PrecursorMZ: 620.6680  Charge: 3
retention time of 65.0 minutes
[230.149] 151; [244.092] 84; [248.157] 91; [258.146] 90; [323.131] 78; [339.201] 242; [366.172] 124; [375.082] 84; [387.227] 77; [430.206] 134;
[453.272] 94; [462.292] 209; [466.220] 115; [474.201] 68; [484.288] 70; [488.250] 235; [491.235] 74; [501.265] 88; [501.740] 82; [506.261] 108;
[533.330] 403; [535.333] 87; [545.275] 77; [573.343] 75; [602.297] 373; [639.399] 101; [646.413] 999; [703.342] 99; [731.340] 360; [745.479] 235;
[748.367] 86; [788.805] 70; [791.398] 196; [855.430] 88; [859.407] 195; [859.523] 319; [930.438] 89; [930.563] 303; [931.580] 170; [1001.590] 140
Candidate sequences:
1. [Carbamidomethyl]-ISVMGGEQAANVLATITK [0.75]
Observed mass: 1858.982 Da
Assigned peaks:
[230.149] 151 = a2; [244.092] 84 = internal-GGE; [248.157] 91 = y2; [258.146] 90 = b2; [323.131] 78 = unassigned; [339.201] 242 = b3-H2O; [366.172] 124 = unassigned; [375.082] 84 = unassigned; [387.227] 77 = internal-ATIT; [430.206] 134 = unassigned;
[453.272] 94 = unassigned; [462.292] 209 = y4; [466.220] 115 = unassigned; [474.201] 68 = unassigned; [484.288] 70 = unassigned; [488.250] 235 = b4; [491.235] 74 = unassigned; [501.265] 88 = unassigned; [501.740] 82 = unassigned; [506.261] 108 = unassigned;
[533.330] 403 = y5; [535.333] 87 = unassigned; [545.275] 77 = b5; [573.343] 75 = unassigned; [602.297] 373 = b6; [639.399] 101 = unassigned; [646.413] 999 = y6; [703.342] 99 = a7; [731.340] 360 = b7; [745.479] 235 = y7;
[748.367] 86 = unassigned; [788.805] 70 = unassigned; [791.398] 196 = unassigned; [855.430] 88 = unassigned; [859.407] 195 = b8; [859.523] 319 = y8; [930.438] 89 = b9; [930.563] 303 = y9; [931.580] 170 = unassigned; [1001.590] 140 = y10

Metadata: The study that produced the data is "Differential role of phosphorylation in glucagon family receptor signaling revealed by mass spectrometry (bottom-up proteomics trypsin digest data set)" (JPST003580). The sample was obtained from Homo sapiens. Conditions of this sample: strain: FreeStyle 293-F; material: cells; treatment: biotinylated GCGR agonist; dose: 1 µM; time: 10 min. The enzyme used for digestion was trypsin.